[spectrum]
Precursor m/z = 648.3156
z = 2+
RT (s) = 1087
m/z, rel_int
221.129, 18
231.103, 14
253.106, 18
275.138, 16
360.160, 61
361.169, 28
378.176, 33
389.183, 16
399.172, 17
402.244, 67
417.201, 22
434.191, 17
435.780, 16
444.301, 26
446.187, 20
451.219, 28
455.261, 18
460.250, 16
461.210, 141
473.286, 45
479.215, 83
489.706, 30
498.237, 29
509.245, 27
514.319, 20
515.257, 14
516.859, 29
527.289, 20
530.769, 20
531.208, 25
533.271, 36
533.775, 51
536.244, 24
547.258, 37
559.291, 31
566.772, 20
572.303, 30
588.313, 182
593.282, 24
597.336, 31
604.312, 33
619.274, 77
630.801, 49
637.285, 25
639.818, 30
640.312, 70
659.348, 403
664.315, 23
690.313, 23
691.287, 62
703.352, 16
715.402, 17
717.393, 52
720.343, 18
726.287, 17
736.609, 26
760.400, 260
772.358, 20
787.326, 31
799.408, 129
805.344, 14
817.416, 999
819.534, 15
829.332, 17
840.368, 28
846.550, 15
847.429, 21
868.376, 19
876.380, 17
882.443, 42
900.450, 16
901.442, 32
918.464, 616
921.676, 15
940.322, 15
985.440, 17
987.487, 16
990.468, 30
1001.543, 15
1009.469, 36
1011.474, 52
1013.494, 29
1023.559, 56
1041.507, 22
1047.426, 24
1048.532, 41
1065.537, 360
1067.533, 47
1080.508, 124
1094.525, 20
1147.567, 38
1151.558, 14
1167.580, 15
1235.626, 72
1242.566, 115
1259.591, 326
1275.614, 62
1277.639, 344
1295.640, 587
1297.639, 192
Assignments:
y3: 402.244
y4: 473.286
y5: 588.313
y6: 659.348
y7: 760.400
y8: 817.416
y9: 918.464
y10: 1065.537
y10++: 533.271
b4: 479.215
b5: 536.244
b6: 637.285
y8-H2O: 799.408
y9-H2O: 900.450
y9-NH3: 901.442
y9-NH3++: 451.219
b3-H2O: 360.160
b4-H2O: 461.210
b6-H2O: 619.274
b7-H2O: 690.313
b8-H2O: 805.344
b9-H2O: 876.380
Peptide call: ETFTGTADALNR
Confidence: confident, 99%
Alternative assignments: n/a
Modified residues: none
Molecular formula: C54H86N16O21
Bonds covered: 8 of 11
Measured neutral mass: 1294.617 Da

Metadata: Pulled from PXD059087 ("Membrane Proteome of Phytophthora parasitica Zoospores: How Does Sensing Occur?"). Sample from Phytophthora nicotianae. The sample: material: zoospore flagella membrane fraction; time: zoospore stage; medium: V8 liquid medium, then 2% water agar for 7 days, zoospores released in water; extract: membrane-enriched (Mem-PER), SDS-PAGE gel band in-gel tryptic digest. enzyme=trypsin. Spectra from timsTOF Pro.